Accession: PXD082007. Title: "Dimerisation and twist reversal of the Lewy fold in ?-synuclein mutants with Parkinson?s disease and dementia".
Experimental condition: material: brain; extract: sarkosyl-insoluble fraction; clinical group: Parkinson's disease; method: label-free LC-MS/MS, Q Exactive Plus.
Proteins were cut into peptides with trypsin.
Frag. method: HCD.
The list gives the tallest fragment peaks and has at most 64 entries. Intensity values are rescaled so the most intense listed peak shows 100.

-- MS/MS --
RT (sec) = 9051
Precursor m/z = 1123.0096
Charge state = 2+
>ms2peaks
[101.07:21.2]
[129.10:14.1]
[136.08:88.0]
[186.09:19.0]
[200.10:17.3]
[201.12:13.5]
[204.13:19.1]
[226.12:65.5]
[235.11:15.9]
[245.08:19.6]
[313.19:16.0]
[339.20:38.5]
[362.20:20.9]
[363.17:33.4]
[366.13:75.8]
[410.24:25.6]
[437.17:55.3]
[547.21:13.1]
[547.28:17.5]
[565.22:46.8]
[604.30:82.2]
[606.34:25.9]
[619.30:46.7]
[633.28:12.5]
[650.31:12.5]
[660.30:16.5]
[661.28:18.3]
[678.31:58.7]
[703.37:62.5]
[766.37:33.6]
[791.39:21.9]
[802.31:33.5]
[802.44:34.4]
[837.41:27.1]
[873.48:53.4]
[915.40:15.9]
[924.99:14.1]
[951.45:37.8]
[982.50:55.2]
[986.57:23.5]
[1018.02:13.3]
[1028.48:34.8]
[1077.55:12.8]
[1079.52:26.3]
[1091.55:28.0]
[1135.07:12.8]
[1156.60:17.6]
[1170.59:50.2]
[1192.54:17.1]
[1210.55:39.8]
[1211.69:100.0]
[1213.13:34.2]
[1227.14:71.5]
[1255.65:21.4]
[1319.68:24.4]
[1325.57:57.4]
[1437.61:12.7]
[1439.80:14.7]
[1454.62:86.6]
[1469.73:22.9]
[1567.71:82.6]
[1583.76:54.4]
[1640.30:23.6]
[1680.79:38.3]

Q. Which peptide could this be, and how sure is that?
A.
- SDYAQLLEDMQNAFRSLED, 99%

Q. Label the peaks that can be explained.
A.
* 101.07 = Q immonium
* 136.08 = Y immonium
* 186.09 = int NA
* 200.10 = int AQ
* 201.12 = int SL
* 235.11 = int YA
* 245.08 = y2-H2O
* 313.19 = int AQL
* 363.17 = int YAQ
* 366.13 = b3
* 437.17 = b4
* 547.21 = b5-H2O
* 565.22 = b5
* 619.30 = y5
* 650.31 = a6
* 660.30 = b6-H2O
* 661.28 = b6-NH3
* 678.31 = b6
* 766.37 = y6
* 791.39 = b7
* 837.41 = y7
* 951.45 = y8
* 1079.52 = y9
* 1192.54 = y10-H2O
* 1210.55 = y10
* 1325.57 = y11
* 1454.62 = y12
* 1567.71 = y13
* 1680.79 = y14

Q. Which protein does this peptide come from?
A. V-type proton ATPase catalytic subunit A (ATP6V1A, P38606), residues 599 to 617.

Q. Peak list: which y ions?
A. y5, y6, y7, y8, y9, y10, y11, y12, y13 and y14.

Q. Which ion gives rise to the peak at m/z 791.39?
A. The ion b7 gives the peak at m/z 791.39; it corresponds to the first 7 residues (SDYAQLL), charge 1+.

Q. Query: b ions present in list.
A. b3, b4, b5, b6 and b7.